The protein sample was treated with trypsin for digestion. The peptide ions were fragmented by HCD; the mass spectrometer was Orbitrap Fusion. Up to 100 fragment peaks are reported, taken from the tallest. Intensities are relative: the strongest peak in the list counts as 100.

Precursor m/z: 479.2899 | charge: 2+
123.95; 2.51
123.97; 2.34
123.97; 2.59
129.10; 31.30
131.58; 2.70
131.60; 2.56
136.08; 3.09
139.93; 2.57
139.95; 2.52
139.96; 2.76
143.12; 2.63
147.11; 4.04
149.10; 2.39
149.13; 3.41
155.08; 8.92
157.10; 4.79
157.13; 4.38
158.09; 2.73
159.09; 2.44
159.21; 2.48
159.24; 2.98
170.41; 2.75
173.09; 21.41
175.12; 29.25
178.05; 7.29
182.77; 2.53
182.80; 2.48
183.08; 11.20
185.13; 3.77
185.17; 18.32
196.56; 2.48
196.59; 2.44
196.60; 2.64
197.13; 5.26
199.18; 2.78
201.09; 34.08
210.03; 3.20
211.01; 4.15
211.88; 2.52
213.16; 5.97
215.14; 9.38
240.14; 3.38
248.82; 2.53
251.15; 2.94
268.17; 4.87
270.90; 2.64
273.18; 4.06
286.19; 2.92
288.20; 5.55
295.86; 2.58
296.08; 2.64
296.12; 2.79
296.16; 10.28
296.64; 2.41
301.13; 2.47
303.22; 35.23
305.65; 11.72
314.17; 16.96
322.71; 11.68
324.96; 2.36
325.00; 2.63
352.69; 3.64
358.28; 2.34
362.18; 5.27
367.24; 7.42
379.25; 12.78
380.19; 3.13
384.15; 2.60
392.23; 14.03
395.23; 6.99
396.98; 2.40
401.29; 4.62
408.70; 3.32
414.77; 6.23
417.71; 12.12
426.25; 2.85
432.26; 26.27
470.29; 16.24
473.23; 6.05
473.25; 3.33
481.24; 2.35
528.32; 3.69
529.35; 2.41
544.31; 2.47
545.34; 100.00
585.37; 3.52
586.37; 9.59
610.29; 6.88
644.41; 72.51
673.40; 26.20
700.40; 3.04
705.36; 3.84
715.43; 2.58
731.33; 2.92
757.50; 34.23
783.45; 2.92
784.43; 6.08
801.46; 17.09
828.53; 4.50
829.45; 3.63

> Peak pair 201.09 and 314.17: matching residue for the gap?
Observed 113.08, residue mass 113.08, matched to leucine or isoleucine (L/I).

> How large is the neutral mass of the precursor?
956.565 Da, found by subtracting 1.00728 from the m/z and multiplying the difference by 2.

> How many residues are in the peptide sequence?
8 residues in total.

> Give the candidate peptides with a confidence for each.
- EALVLEKR - 0.99

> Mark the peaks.
175.12 y1, 303.22 y2, 432.26 y3, 545.34 y4, 273.18 y4++, 644.41 y5, 322.71 y5++, 757.50 y6, 379.25 y6++, 828.53 y7, 414.77 y7++, 201.09 b2, 314.17 b3, 158.09 y1-NH3, 286.19 y2-NH3, 528.32 y4-NH3, 183.08 b2-H2O, 296.16 b3-H2O, 395.23 b4-H2O, 173.09 a2, 470.29 p-H2O++, 157.13 int. AL-CO, 185.13 int. AL, 185.17 int. LV-CO, 213.16 int. LV

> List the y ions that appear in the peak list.
y1, y2, y3, y4, y5, y6 and y7.

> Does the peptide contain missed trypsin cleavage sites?
1 altogether: after K7.

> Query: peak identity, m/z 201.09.
The peak at m/z 201.09 comes from b2, that is, the first 2 residues (EA), charge 1+.